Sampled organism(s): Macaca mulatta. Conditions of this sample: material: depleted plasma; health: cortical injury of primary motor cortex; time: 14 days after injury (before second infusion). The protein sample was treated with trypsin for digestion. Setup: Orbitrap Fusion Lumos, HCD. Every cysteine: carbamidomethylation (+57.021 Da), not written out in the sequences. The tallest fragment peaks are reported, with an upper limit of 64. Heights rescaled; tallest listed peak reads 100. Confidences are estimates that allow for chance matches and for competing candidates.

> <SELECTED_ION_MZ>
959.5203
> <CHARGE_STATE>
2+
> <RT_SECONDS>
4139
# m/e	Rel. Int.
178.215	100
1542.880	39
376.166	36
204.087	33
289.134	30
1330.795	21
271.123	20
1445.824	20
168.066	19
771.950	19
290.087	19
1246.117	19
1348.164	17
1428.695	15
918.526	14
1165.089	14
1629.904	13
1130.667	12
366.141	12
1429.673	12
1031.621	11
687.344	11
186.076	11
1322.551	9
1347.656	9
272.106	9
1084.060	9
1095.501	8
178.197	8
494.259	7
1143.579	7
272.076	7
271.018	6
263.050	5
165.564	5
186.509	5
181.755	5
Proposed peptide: CKSPN[Deamidated]SIVIVENLTSKK
Assignment confidence: probable
Modified residues: deamidation on N5 | Formula: C82H144N22O28S | Calculated monoisotopic mass: 1917.0241 Da | Bond coverage: 6 of 16 | Residues whose order the peaks leave open: C1-K2, S6-V8, V10-K17
Fragment annotation: 918.526 y8; 1031.621 y9 +I; 1330.795 y12 +SIV; 1445.824 y13 +N[Deamidated]; 1542.880 y14 +P; 771.950 y14²⁺; 1629.904 y15 +S; 289.134 b2 +CK; 376.166 b3 +S; 271.123 b2-H2O; 272.106 b2-NH3